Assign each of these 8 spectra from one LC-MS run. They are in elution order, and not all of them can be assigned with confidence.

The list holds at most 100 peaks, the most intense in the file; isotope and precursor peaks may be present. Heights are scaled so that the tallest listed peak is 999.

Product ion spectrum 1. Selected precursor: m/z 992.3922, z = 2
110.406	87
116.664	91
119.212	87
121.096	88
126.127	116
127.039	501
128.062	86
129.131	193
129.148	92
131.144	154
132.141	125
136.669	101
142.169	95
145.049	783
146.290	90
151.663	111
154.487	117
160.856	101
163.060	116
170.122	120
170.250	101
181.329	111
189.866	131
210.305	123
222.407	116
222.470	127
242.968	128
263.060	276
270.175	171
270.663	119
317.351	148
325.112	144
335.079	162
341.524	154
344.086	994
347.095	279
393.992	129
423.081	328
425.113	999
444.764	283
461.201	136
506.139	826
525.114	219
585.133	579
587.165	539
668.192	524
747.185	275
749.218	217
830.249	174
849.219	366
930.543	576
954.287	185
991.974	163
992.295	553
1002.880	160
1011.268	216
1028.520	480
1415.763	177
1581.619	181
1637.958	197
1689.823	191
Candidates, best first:
1) [Acetyl]-M[Oxidation]AAATATAGTAAC[Carbamidomethyl]SSSSSS[Phospho]R: speculative, 10%
2) [Acetyl]-M[Oxidation]AAATATAGTAAC[Carbamidomethyl]SSSSS[Phospho]SR: speculative, 10%
3) [Acetyl]-M[Oxidation]AAATATAGTAAC[Carbamidomethyl]S[Phospho]SSSSSR: speculative, 10%
4) [Acetyl]-M[Oxidation]AAATATAGTAAC[Carbamidomethyl]SS[Phospho]SSSSR: speculative, 10%
5) none of these: tentative, 60%
Observed mass: 1982.770 Da
Peak identities, assuming the first: reporter ion 129.131; y16 1581.619; reporter ion 131.144; reporter ion 132.141; reporter ion 126.127

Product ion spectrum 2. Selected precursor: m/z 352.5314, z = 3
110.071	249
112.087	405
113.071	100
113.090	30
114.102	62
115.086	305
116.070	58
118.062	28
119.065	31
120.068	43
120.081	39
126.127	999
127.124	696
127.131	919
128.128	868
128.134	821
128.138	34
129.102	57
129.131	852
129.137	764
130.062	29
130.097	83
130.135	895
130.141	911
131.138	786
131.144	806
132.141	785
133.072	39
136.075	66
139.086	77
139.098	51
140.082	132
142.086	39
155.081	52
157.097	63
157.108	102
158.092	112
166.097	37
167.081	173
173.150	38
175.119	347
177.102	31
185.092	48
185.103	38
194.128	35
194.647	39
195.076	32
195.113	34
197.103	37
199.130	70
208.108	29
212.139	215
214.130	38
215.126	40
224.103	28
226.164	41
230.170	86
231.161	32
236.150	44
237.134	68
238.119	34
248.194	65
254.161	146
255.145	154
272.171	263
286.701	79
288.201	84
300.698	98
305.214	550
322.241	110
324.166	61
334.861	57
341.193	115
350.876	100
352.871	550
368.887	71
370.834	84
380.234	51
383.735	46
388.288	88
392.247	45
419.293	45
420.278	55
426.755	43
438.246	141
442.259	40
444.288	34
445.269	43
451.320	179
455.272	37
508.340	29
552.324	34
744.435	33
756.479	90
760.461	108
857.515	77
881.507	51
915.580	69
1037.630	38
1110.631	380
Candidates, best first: unassigned
Observed mass: 1054.572 Da

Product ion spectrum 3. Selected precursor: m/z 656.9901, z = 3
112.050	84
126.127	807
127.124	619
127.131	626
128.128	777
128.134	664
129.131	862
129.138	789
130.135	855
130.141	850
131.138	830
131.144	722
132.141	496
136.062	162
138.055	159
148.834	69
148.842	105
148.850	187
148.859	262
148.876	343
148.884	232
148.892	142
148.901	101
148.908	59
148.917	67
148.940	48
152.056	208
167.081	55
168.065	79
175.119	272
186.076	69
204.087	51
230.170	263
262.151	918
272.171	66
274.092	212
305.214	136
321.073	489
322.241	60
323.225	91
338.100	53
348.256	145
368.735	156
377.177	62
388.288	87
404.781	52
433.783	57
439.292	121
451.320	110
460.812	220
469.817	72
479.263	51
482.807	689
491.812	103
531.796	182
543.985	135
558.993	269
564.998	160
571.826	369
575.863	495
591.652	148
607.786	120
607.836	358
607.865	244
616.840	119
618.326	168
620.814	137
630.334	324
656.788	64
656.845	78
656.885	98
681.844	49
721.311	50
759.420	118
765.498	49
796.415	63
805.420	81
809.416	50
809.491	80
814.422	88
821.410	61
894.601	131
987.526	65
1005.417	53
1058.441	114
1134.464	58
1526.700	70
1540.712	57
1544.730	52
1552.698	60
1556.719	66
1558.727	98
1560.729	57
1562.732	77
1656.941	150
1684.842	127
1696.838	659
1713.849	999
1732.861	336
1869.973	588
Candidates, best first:
1) [TMTpro]-K[TMTpro]ESS[Phospho]QNTEDSR: good, 85%
2) [TMTpro]-K[TMTpro]ES[Phospho]SQNTEDSR: speculative, 5%
Calculated mass: 1967.9447 Da | Observed mass: 1967.948 Da
Peak identities, assuming the first: y2 262.151; reporter ion 129.131; reporter ion 130.135; reporter ion 130.141; reporter ion 131.138; reporter ion 126.127; reporter ion 129.138; reporter ion 128.128; reporter ion 131.144; reporter ion 128.134; reporter ion 127.131; reporter ion 127.124; reporter ion 132.141; y1 175.119; intact tag 305.214; b9-H3PO4++ 805.420; y3 377.177; y10-H3PO4 1134.464; b2++ 433.783; y9-H3PO4 1005.417; y6 721.311; b6++ 681.844

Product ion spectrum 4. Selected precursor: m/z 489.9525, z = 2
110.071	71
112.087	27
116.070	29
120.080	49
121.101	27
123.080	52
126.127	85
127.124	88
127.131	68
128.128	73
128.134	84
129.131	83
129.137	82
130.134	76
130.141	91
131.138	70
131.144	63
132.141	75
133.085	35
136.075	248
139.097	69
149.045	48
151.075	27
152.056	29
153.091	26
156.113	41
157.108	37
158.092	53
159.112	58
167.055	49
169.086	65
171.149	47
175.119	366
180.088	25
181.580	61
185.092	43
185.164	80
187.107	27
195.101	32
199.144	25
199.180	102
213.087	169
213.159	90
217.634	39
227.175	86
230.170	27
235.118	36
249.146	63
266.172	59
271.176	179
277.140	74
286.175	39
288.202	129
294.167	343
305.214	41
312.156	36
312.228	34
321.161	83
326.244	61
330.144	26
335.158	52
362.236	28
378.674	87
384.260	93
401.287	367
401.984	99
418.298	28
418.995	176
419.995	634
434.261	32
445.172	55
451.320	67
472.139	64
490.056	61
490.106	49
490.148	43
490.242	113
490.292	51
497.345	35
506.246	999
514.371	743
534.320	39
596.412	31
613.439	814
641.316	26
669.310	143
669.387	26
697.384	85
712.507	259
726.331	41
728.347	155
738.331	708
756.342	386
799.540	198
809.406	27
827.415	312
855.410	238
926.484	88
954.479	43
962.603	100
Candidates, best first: no confident match
Observed mass: 977.890 Da

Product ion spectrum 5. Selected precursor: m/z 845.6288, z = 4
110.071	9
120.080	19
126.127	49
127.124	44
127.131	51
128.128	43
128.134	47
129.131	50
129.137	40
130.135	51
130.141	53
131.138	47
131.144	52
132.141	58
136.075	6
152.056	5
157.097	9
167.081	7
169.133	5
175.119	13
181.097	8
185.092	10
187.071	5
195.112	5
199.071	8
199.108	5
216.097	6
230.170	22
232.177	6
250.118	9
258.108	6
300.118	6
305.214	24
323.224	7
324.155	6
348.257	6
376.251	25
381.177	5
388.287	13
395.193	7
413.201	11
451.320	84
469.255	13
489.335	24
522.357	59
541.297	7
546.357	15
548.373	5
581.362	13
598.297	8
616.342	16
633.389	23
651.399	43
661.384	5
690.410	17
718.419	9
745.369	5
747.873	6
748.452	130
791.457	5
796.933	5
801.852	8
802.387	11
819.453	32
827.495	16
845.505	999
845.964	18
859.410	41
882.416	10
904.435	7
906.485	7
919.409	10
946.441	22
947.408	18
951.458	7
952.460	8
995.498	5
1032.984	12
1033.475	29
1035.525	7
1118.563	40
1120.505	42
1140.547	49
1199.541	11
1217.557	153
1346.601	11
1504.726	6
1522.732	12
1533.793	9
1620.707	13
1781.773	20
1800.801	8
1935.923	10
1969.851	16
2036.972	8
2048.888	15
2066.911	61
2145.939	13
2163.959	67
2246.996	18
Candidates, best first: no reliable match
Observed mass: 3378.486 Da

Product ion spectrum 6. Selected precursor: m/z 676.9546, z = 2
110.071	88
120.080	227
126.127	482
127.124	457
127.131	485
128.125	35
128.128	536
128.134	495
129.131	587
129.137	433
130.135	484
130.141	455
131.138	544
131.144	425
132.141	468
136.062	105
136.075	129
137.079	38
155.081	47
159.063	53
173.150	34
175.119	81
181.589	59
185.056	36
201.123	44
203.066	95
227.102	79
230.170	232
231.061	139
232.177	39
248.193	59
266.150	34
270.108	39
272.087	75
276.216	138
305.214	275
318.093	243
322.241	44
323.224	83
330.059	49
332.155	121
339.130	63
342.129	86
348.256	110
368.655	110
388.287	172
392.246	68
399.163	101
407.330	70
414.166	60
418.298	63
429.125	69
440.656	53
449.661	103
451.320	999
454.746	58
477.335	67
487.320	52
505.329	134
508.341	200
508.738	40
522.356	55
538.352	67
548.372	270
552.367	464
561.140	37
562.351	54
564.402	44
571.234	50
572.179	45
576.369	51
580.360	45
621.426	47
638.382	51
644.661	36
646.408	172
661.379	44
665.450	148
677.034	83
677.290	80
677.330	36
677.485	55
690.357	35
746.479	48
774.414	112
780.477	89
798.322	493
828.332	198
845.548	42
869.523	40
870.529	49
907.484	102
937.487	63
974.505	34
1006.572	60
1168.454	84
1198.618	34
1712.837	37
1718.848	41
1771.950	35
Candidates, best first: unassigned
Observed mass: 1351.895 Da

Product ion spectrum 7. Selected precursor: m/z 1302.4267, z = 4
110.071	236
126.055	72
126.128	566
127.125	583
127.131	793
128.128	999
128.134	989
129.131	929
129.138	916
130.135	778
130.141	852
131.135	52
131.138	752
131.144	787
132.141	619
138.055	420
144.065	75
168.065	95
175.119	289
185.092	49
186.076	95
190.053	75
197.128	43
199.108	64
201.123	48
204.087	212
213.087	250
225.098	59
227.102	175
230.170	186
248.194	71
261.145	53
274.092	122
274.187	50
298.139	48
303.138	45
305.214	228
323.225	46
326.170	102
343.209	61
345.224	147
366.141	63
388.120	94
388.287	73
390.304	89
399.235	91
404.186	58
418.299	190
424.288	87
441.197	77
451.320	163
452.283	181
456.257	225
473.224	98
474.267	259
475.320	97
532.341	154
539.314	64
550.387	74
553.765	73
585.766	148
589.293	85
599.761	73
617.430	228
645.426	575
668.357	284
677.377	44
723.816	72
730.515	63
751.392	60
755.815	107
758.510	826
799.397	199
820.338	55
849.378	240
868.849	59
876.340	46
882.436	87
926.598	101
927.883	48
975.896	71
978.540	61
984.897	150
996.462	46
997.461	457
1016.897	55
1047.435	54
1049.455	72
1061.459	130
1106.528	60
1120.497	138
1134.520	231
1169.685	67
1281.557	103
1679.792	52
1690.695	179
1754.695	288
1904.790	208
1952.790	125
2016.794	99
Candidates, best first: no confident match
Observed mass: 5205.678 Da

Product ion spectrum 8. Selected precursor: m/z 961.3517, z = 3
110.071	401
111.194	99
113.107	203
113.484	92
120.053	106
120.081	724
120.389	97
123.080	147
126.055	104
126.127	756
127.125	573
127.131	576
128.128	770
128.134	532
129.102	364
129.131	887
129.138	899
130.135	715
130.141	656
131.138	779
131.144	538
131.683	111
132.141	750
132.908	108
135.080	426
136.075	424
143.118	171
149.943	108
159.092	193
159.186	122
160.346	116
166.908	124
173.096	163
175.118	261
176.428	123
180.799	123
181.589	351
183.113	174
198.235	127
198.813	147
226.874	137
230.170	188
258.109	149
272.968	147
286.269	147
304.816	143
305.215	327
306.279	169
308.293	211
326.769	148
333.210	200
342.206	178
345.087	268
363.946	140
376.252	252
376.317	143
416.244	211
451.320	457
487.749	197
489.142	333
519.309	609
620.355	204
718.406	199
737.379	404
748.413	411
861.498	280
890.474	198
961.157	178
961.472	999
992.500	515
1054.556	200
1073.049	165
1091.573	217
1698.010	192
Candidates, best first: unassigned
Observed mass: 2881.033 Da

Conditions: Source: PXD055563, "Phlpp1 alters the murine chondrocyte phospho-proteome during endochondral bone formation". Organism: Mus musculus. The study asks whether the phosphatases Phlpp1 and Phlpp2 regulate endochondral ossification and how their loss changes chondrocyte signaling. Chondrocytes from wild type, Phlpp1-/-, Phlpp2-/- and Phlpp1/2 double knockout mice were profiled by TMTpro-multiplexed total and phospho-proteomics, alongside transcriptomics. The digestion used trypsin. Spectra from Orbitrap Fusion Lumos.